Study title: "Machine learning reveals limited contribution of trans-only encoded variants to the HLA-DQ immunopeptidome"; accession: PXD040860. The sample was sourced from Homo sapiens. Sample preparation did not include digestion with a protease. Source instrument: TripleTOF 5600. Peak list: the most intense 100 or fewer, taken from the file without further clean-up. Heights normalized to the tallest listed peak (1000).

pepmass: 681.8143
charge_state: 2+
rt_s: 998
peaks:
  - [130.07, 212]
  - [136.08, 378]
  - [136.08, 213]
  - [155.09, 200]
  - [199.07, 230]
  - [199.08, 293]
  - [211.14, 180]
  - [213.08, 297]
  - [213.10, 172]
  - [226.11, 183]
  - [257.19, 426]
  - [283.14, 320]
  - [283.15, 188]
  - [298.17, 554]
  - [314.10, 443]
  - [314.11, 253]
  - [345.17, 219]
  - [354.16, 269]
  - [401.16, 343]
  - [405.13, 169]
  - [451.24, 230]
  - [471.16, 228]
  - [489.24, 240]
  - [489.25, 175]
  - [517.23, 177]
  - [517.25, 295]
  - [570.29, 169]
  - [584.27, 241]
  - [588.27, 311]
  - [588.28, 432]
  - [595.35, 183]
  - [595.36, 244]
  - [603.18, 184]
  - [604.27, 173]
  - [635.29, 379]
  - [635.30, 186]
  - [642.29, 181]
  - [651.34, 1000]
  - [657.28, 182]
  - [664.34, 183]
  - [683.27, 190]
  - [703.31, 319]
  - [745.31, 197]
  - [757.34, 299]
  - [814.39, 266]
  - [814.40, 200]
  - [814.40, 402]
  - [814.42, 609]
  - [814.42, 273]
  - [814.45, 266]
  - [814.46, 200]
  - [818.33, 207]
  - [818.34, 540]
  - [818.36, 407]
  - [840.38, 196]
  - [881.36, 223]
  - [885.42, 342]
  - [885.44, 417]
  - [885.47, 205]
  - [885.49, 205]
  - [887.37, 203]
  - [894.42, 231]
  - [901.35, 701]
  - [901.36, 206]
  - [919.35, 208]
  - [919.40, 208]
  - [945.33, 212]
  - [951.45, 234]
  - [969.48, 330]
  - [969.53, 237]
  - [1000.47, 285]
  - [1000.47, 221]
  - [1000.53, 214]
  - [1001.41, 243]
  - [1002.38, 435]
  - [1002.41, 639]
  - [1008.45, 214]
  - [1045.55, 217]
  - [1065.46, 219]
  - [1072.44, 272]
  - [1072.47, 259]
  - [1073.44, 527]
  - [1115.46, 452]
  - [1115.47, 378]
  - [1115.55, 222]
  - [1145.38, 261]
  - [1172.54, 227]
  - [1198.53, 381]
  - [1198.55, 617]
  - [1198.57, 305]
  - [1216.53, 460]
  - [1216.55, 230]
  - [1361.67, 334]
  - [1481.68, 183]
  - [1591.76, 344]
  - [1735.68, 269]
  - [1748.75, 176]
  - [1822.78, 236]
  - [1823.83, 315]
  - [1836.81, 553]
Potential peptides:
#1 SPIPGAGAYADDTAG [0.90]
Molecular formula: C58H87N15O23; Source protein: N(4)-(beta-N-acetylglucosaminyl)-L-asparaginase (AGA, P20933); Position in protein: 238-252; Taxon: Homo sapiens; Precursor neutral mass: 1361.614 Da
Peak labels: 1065.46 = y(12) | 298.17 = b(3) | 651.34 = b(8) | 814.40 = b(9) | 885.44 = b(10) | 1000.47 = b(11) | 1115.47 = b(12) | 1216.55 = b(13) | 1198.53 = b(13)-H2O | 136.08 = imm Y